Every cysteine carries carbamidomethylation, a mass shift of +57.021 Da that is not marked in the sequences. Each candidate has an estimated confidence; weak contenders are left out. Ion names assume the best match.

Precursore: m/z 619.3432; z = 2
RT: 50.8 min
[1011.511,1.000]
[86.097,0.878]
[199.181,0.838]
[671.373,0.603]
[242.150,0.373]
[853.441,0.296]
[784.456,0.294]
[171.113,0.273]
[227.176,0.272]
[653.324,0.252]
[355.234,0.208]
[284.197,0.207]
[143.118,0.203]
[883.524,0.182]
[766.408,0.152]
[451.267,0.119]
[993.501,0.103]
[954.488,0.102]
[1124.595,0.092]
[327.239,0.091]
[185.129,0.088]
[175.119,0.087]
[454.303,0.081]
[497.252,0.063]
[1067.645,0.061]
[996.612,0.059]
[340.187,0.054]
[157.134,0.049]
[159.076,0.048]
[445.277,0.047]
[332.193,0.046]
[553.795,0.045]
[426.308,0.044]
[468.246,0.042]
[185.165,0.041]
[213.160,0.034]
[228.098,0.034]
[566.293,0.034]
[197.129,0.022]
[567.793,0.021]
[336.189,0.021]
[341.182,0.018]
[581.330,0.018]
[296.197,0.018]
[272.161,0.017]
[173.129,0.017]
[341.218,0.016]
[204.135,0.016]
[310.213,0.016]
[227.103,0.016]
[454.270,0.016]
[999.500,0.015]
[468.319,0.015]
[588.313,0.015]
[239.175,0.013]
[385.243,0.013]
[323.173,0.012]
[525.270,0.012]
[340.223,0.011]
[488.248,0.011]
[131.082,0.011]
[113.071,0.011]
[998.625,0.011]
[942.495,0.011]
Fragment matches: imm. L/I 86.097, int. GT-CO 131.082, int. GT 159.076, y1 175.119, a2 199.181, b2 227.176, int. LGT 272.161, b3 284.197, b4 385.243, y3 451.267, b5-H2O 454.270, y9-H2O²⁺ 497.252, y10-H2O²⁺ 553.795, y4 566.293, y5 653.324, y6 766.408, y7 853.441, y8 954.488, y9-H2O 993.501, y9 1011.511, y10 1124.595
Interpretation: LLGTSLSDYIR
Confidence: 99%
Could also be: nothing close
Calculated monoisotopic mass: 1236.6714 Da | Cleavages seen: 9 of 10 | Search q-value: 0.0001 | Protein: Slr0244 protein (slr0244, P72700) | Precursor neutral mass: 1236.672 Da
Likely also present: AVALVIPELQGK/2 at m/z 619.38, with b2 171.113, y2 204.135, b3 242.150, y3 332.193, b4 355.234, y4 445.277, b5 454.303, y6 671.373, y7 784.456, y8 883.524, y9 996.612, y10 1067.645

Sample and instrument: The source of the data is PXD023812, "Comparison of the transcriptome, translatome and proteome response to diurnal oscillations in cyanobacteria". Source organism: Synechocystis sp. PCC 6803 substr. GT-I. Recorded for this sample: strain: PCC 6803 substrain GT-I; material: cells; medium: BG-11; setting: turbidostat photobioreactor, artificial day-night light regime, 7% CO2. The digestion used trypsin. Instrument: Q Exactive HF; fragmentation: HCD.